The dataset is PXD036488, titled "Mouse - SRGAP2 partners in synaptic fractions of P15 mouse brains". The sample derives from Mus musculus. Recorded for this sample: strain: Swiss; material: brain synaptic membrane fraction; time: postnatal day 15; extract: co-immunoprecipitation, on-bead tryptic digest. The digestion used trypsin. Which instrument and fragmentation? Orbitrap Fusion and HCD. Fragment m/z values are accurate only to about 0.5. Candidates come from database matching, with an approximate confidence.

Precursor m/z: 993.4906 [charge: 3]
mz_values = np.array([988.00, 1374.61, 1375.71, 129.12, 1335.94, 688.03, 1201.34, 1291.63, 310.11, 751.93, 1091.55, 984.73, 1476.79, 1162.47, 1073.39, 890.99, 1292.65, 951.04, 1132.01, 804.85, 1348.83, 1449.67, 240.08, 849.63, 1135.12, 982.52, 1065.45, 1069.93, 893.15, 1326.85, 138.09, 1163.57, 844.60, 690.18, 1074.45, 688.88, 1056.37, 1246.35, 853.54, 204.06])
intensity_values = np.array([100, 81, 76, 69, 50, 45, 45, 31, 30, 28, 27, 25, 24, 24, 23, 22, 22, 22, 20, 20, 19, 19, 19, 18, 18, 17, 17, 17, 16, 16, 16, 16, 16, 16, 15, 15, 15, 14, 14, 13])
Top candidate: GLSLSRFSWGAEGQKPGFGYGGRASDYK (highly likely, 90%)
Mods: none
Precursor error: +1.0 ppm
Share of listed intensity explained: 54%
Residues whose order the peaks leave open: G1-G10, P16-F18, G19-Y20, G21-D26, Y27-K28
What each peak is:
* 129.12 = y1-H2O
* 240.08 = b3-H2O
* 310.11 = y2
* 688.03 = y13++
* 751.93 = y14++
* 844.60 = y16++
* 853.54 = y8
* 1056.37 = y10-NH3
* 1073.39 = y10
* 1074.45 = y10 M+1
* 1091.55 = b10
* 1162.47 = b11
* 1163.57 = b11 M+1
* 1291.63 = b12
* 1292.65 = b12 M+1
* 1348.83 = b13
* 1374.61 = y13
* 1375.71 = y13 M+1
* 1476.79 = b14